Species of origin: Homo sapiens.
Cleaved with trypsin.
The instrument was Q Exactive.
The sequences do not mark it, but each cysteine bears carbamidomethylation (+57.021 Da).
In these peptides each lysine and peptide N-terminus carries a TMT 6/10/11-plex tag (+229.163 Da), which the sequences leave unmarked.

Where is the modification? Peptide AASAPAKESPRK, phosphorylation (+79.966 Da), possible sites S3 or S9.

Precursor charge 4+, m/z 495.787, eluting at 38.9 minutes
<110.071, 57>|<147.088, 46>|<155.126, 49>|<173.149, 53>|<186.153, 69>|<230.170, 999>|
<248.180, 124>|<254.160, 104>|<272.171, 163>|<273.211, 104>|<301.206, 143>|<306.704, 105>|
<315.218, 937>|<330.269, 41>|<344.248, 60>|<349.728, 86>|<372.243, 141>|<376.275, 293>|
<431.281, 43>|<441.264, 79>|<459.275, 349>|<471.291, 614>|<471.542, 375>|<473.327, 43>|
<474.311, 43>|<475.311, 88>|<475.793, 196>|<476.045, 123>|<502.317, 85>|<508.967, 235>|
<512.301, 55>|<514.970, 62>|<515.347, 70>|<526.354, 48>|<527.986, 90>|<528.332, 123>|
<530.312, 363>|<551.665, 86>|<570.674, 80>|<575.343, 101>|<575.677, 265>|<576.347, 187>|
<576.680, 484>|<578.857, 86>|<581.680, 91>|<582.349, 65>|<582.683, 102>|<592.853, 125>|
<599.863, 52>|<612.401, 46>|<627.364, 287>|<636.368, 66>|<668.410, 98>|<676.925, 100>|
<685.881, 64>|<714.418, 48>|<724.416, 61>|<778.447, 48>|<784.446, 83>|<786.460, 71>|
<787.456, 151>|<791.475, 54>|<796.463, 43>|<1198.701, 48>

AASAPAKES[+79.9663]PRK, with S9 as the site. Ion evidence (b3 at 459.275, b4 at 530.312 and b8^2 at 592.853) fits S9, not S3.

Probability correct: 99%
Ion assignments: 376.275: y1; 315.218: y3^2; 301.206: b1; 372.243: b2; 459.275: b3; 530.312: b4; 627.364: b5; 528.332: b7^2; 592.853: b8^2; 515.347: y2-NH3; 612.401: y3-NH3; 306.704: y3-NH3^2; 349.728: y4-H3PO4^2; 676.925: y8-H3PO4^2; 791.475: y11-H3PO4^2; 441.264: b3-H2O; 512.301: b4-H2O; 273.211: a1; 344.248: a2; 431.281: a3; 502.317: a4; 471.291: prec-H3PO4^4; 254.160: int PR; 526.354: int PAK; 230.170: tag ion; 471.542: prec-H3PO4^4 M+1